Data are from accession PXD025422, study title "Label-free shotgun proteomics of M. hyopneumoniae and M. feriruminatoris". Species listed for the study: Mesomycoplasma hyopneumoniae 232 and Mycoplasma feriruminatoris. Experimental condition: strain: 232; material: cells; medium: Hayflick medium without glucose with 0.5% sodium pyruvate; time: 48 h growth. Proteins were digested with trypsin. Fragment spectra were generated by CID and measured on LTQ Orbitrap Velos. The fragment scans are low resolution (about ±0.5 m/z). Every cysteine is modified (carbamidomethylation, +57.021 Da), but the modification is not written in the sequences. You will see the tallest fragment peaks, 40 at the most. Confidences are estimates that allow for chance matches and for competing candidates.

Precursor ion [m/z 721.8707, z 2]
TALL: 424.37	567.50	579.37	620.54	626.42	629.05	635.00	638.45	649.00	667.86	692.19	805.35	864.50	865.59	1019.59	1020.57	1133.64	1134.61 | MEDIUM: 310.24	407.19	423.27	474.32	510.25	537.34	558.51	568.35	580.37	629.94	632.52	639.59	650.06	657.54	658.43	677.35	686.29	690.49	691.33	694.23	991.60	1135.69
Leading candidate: GEVHRPETINYK - 0.99
Mods: none; Monoisotopic mass: 1441.7314 Da; Mass error: -3.1 ppm; Intensity explained: 66%; From protein: DNA-directed RNA polymerase subunit beta' (rpoC, Q5ZZS2); Location: 36-47; Protein's organism: Mesomycoplasma hyopneumoniae
Ion assignments: 310.24 = y2+, 424.37 = y3+, 537.34 = y4+, 638.45 = y5+, 864.50 = y7+, 1020.57 = y8+, 629.05 = y10++, 423.27 = b4+, 579.37 = b5+, 805.35 = b7+, 1019.59 = b9+, 1133.64 = b10+, 567.50 = b10++, 649.00 = b11++, 407.19 = y3-NH3+, 991.60 = a9+, 580.37 = b5+ iso1, 865.59 = y7+ iso1, 1134.61 = b10+ iso1